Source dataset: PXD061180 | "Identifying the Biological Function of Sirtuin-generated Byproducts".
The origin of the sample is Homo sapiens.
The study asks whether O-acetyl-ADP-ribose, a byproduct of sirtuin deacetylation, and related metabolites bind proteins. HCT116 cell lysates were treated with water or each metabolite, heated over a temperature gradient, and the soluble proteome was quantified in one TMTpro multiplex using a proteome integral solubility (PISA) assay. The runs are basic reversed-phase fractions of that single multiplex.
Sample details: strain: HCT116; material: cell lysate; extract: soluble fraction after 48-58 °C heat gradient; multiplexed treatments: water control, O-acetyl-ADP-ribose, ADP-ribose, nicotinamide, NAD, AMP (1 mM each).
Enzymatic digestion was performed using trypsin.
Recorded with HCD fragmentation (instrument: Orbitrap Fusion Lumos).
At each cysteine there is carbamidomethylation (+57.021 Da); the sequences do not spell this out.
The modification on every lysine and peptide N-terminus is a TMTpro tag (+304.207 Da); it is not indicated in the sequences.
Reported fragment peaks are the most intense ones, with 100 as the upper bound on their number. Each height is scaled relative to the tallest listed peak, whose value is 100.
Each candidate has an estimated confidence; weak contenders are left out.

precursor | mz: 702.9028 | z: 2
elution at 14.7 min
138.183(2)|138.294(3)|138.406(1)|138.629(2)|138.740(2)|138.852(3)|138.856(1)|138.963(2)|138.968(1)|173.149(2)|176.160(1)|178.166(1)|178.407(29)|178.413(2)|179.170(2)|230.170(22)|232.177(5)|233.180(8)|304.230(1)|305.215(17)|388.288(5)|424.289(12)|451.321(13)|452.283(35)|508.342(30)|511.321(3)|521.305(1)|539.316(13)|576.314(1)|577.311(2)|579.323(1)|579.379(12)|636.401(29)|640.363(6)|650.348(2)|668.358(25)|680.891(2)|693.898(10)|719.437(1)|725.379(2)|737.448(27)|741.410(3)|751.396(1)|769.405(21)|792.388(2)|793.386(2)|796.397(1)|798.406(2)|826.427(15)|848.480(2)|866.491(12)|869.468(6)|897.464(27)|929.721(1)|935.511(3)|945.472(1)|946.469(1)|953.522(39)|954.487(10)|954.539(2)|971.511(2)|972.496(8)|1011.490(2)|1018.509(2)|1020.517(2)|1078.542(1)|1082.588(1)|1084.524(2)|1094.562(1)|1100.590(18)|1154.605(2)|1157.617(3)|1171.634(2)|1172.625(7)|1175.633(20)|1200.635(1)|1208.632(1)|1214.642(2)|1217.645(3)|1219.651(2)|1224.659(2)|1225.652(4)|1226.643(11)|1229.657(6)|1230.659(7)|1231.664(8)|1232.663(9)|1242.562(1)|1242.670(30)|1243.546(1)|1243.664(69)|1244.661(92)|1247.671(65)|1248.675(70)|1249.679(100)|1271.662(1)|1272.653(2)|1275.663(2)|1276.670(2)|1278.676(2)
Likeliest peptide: FSETGAGK
Estimated probability: 0.99
Other possibilities: none
Chemical formula: C50[13C]14H103N11[15N]4O19
Error: +0.3 ppm
Matched intensity: 35%
Backbone bonds with an ion: 7 of 7
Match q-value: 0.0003
Termini: one end was not made by the enzyme
Interpreted peaks:
305.215 → whole tag
424.289 → a1
451.321 → y1
452.283 → b1
508.342 → y2
511.321 → a2
521.305 → b2-H2O
539.316 → b2
579.379 → y3
636.401 → y4
640.363 → a3
650.348 → b3-H2O
668.358 → b3
693.898 → p-H2O++
719.437 → y5-H2O
737.448 → y5
741.410 → a4
751.396 → b4-H2O
769.405 → b4
826.427 → b5
848.480 → y6-H2O
866.491 → y6
869.468 → a6
897.464 → b6
935.511 → y7-H2O
953.522 → y7
954.487 → b7